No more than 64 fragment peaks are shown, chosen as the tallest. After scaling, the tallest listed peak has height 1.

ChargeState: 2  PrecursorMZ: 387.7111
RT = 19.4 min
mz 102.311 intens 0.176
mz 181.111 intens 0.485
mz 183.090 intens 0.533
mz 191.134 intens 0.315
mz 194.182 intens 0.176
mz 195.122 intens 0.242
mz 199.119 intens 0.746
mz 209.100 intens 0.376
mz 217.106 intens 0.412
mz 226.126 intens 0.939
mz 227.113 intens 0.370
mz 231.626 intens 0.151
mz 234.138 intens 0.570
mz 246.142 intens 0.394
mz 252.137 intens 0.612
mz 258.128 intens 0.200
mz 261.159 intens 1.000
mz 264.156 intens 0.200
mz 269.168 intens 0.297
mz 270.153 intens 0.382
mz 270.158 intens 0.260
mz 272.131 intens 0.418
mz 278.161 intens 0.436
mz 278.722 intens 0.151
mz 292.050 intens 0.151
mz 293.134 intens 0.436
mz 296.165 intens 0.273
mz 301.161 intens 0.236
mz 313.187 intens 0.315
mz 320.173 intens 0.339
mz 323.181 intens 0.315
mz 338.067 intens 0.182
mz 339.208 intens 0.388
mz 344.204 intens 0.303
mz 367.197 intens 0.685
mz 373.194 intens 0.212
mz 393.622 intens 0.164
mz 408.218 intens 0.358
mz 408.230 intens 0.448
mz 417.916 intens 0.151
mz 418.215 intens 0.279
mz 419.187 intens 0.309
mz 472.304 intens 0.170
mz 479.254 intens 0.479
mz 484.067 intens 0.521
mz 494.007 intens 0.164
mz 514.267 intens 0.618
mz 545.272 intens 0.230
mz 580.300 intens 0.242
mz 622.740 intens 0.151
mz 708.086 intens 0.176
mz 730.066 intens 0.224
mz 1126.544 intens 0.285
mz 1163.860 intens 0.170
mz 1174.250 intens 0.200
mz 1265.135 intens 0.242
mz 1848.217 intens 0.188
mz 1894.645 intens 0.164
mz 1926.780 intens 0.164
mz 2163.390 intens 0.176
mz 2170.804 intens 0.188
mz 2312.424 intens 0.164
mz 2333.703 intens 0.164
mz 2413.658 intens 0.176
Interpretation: PPTAFNK
Certainty: 75%
Not ruled out: n/a
Neutral mass: 773.408 Da
Fragment ions:
| m/z | ion |
|---|---|
| 261.159 | y2 |
| 296.165 | b3 |
| 367.197 | b4 |
| 408.230 | y3 |
| 479.254 | y4 |
| 514.267 | b5 |
| 580.300 | y5 |

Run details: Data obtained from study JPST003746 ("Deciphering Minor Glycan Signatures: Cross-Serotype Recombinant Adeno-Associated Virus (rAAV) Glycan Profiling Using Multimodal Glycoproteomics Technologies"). Experimental condition: organism: adeno-associated virus (recombinant vector); strain: AAV serotype 9; material: purified recombinant AAV vector preparation. Digestion: Asp-N. What were the spectra measured on? timsTOF fleX MALDI-2.